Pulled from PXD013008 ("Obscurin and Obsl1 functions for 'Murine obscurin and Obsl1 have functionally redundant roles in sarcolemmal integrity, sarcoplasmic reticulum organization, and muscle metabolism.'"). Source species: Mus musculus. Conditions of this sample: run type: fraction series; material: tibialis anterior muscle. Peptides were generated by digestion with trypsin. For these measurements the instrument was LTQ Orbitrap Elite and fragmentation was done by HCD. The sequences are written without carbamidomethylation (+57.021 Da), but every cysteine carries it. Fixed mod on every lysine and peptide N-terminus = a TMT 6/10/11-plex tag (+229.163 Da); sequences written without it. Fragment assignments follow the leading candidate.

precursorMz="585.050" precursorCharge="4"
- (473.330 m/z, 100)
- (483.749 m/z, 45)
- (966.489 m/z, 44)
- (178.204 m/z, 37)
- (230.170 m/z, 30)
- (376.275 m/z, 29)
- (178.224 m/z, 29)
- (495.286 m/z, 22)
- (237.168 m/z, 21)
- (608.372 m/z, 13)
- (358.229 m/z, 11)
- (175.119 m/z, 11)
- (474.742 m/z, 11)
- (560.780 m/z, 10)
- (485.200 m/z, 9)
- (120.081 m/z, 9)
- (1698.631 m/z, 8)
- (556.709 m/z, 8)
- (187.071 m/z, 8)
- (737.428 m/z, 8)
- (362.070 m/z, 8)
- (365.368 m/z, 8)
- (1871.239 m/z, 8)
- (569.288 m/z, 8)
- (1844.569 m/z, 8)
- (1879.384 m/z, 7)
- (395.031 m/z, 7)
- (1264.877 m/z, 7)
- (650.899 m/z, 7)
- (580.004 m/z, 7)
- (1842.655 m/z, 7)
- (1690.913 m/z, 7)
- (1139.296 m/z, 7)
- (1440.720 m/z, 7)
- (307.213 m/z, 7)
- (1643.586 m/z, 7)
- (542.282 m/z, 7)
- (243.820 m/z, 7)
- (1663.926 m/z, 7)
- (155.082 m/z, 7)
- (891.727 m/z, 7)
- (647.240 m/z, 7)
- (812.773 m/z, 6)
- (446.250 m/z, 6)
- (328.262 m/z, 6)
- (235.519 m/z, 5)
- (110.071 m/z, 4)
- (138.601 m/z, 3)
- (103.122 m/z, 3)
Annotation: 376.275 y1, 473.330 y2, 237.168 y2^2+, 358.229 b1, 495.286 b2, 608.372 b3, 737.428 b4, 966.489 b6, 483.749 b6^2+, 560.780 b8^2+, 474.742 b6-18^2+, 155.082 int(PG), 187.071 int(DA), 485.200 int(PGSNE), 110.071 immonium H, 230.170 cleaved tag
Possible sequences:
1. QHLENDPGSNEDADIPK - 99%
Molecular formula: C93[13C]8H159N25[15N]2O36
Intensity explained: 57%
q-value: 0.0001
Taxon: Mus musculus